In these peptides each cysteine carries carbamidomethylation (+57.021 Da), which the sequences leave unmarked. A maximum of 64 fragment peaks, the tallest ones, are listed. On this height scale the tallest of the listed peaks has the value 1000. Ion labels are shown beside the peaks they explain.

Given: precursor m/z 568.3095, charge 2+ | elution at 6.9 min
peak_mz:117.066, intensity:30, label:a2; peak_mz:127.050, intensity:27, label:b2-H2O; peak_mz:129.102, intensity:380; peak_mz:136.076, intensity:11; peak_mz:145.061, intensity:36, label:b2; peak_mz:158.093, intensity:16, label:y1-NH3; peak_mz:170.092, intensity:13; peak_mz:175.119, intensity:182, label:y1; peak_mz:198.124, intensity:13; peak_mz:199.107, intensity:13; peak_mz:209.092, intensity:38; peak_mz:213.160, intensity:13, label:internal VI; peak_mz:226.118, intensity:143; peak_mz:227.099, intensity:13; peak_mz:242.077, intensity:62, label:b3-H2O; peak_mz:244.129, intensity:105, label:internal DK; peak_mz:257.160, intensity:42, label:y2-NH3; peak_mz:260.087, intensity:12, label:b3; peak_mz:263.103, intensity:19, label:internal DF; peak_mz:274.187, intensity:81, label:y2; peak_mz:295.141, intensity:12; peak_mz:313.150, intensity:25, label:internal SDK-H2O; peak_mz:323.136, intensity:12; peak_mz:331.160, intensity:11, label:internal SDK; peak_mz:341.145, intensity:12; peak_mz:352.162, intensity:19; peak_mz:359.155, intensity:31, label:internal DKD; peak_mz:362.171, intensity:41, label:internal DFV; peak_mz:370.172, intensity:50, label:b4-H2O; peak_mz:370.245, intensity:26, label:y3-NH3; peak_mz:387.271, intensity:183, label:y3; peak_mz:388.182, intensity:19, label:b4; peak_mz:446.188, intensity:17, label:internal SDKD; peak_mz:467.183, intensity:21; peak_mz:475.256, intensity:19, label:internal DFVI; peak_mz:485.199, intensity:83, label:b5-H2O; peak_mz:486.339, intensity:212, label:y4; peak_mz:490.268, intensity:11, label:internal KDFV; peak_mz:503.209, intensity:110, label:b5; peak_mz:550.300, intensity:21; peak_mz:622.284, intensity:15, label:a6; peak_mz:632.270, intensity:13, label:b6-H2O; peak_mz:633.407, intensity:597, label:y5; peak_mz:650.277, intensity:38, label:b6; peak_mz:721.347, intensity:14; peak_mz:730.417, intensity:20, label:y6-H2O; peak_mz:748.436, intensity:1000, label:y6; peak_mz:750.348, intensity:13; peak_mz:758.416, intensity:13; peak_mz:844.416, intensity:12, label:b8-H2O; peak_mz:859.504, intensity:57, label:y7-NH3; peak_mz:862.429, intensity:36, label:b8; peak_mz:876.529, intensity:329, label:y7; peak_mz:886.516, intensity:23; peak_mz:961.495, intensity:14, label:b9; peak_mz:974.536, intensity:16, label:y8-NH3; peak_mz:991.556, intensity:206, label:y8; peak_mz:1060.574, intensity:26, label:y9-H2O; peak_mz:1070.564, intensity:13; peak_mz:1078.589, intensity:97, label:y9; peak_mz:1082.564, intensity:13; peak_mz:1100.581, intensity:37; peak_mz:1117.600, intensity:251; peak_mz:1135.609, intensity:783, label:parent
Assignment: GSDKDFVIVR (confidence 0.99)
Molecular formula: C50H82N14O16; Precursor mass error: +1.0 ppm; Cleavages seen: 9 of 9; Observed mass: 1134.604 Da; Stretches of unproven order: none

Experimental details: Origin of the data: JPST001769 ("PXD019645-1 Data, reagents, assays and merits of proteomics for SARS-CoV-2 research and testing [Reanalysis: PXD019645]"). Protease for the digest: trypsin. Measured on Orbitrap Fusion Lumos.